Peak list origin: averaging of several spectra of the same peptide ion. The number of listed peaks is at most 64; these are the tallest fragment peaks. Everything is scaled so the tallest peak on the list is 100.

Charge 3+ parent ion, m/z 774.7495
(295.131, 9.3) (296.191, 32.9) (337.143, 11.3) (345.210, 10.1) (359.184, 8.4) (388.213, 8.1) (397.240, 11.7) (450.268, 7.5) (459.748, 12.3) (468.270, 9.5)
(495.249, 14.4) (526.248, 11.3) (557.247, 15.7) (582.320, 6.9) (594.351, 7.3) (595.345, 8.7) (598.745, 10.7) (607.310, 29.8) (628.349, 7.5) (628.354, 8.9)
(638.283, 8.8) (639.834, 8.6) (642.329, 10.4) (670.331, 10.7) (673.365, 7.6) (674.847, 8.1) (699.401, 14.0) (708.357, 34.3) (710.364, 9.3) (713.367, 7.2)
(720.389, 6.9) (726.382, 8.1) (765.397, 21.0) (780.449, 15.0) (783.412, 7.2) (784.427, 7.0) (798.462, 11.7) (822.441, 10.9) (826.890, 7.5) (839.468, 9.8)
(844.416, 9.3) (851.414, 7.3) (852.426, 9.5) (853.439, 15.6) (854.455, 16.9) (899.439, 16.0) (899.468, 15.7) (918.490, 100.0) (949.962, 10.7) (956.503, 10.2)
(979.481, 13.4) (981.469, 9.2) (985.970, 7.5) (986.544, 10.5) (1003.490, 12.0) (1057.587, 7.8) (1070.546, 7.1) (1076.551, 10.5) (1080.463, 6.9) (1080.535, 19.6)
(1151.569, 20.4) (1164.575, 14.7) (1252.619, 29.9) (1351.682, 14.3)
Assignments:
- y(6), 607.310
- y(7), 708.357
- y(9), 918.490
- y(9)++, 459.748
- y(11), 1076.551
- b(4), 359.184
- b(7), 699.401
- b(8), 798.462
- y(17)-NH3++, 853.439
- b(6)-H2O, 582.320
- b(8)-H2O, 780.449
Best match: SVATIQVVIDGYSAPLTAGNFAK, 90%
PTMs: none | Chemical formula: C105H168N26O33 | Calculated mass: 2321.2267 Da | Share of listed intensity explained: 30% | Stretches of unproven order: S1-T4, I5-V7, I9-Y12, S13-A14, P15-L16, A18-K23

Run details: This one is from Zea mays. Note that fragmentation was by CID.